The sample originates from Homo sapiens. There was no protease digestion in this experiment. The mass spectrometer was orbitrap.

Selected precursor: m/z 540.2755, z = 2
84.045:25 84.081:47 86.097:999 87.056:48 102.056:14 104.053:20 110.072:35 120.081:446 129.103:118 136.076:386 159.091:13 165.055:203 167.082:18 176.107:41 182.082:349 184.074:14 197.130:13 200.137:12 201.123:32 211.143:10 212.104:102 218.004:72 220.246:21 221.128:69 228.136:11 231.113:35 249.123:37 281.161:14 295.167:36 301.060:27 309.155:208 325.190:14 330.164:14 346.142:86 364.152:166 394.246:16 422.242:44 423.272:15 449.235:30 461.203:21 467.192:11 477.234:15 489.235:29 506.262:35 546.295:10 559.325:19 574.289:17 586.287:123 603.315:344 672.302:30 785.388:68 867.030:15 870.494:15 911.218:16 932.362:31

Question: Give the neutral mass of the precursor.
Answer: Neutral mass = 2 × (m/z − 1.00728) = 1078.536 Da.

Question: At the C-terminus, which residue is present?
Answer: It is tyrosine (Y).

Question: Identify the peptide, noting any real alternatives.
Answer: FTDLPPNLY
Est. probability: 0.99

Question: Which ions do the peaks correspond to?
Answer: y1 +Y = 182.082 | y2 +L = 295.167 | y4 +PN = 506.262 | y5 +P = 603.315 | b2 +FT = 249.123 | b3 +D = 364.152 | b4 +L = 477.234 | b5 +P = 574.289 | b7 +PN = 785.388 | y4-NH3 = 489.235 | y5-NH3 = 586.287 | b2-H2O = 231.113 | b3-H2O = 346.142 | a2 = 221.128 | a5 = 546.295 | int. LP = 211.143 | int. PN = 212.104 | int. NL = 228.136 | int. PPN = 309.155 | int. PNL = 325.190 | int. TDL = 330.164 | int. LPPN = 422.242 | imm L/I = 86.097 | imm N = 87.056 | imm F = 120.081 | imm Y = 136.076

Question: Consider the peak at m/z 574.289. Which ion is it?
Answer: m/z 574.289 is assigned as b5, that is, the first 5 residues (FTDLP), charge 1+.

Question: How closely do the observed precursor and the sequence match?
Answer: The calculated value is m/z 540.2740, and the resulting error is +2.7 ppm.

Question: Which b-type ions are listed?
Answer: b2, b3, b4, b5 and b7.